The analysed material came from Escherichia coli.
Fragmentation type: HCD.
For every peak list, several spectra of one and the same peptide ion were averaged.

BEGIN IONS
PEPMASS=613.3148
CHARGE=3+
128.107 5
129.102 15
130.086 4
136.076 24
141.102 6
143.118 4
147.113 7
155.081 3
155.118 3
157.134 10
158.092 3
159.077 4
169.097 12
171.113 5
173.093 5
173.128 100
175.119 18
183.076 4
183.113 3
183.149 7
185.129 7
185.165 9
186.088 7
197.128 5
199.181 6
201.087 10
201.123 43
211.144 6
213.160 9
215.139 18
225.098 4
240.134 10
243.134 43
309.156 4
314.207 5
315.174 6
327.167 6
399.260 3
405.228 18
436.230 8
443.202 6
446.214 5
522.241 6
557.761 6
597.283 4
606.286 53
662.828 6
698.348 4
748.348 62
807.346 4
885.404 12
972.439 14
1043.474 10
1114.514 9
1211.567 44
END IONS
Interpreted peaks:
y1 +R	175.12
y3 +VM	405.23
y6 +PMD	748.35
y7 +H	885.40
y7²⁺	443.20
y8 +S	972.44
y9 +A	1043.47
y9²⁺	522.24
y10 +A	1114.51
y10²⁺	557.76
y11 +P	1211.57
y11²⁺	606.29
y12²⁺ +L	662.83
y13²⁺ +A	698.35
b2 +TV	201.12
b3 +L	314.21
y1-NH3	158.09
y11-H2O²⁺	597.28
b2-H2O	183.11
a2	173.13
internal PA-CO	141.10
internal AL-CO	157.13
internal AS	159.08
internal PA	169.10
internal EA-CO	173.09
internal EA-H2O	183.08
internal LP-CO	183.15
internal AL	185.13
internal VL-CO	185.17
internal EA	201.09
internal LP	211.14
internal VL	213.16
internal LE-CO	215.14
internal SH	225.10
internal PAA	240.13
internal LE	243.13
internal PAAS	327.17
Sequence: TVLEALPAASHPMDVMR (confidence 0.99)
Mods: none
Taxon: Escherichia coli
Stretches of unproven order: T1-V2, P12-D14, V15-M16